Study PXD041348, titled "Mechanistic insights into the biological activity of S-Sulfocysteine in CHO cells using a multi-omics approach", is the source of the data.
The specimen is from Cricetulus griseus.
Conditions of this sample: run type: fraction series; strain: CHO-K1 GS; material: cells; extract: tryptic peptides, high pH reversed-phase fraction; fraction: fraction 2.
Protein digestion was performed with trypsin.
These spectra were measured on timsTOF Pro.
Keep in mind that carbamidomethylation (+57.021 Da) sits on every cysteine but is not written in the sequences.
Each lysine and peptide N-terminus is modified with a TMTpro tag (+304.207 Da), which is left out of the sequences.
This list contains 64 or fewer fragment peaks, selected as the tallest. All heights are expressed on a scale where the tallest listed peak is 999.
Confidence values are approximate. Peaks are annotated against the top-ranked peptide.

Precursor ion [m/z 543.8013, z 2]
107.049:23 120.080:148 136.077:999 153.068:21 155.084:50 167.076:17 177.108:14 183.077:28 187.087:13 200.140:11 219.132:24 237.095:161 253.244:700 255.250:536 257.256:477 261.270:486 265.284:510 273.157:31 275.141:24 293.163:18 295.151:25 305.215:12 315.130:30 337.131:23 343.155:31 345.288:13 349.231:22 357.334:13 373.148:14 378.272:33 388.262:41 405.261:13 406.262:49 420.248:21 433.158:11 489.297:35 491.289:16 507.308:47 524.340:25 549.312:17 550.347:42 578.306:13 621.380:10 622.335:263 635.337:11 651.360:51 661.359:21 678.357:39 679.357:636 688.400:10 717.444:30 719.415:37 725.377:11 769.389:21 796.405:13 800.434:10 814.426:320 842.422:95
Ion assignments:
- b1, 406.262
- b2, 507.308
- b3, 622.335
- b4, 679.357
- b5, 842.422
- b2-H2O, 489.297
- a4, 651.360
- a5, 814.426
- imm Y, 136.077
- whole tag, 305.215
Best candidate: TTDGYLL
Certainty: 90%
Alternatives: none found
Modified residues: only the fixed ones
Chemical formula: C43[13C]7H80N8[15N]2O16
Calculated monoisotopic mass: 1085.5929 Da
Precursor error: -4.5 ppm
Matched intensity: 39%
Bonds covered: 5 of 6
Protein: Small ribosomal subunit protein eS1 (RPS3A, A0A8C2MDS0)
Location: 133-139
Organism: Cricetulus griseus
Residues the ladder does not order: none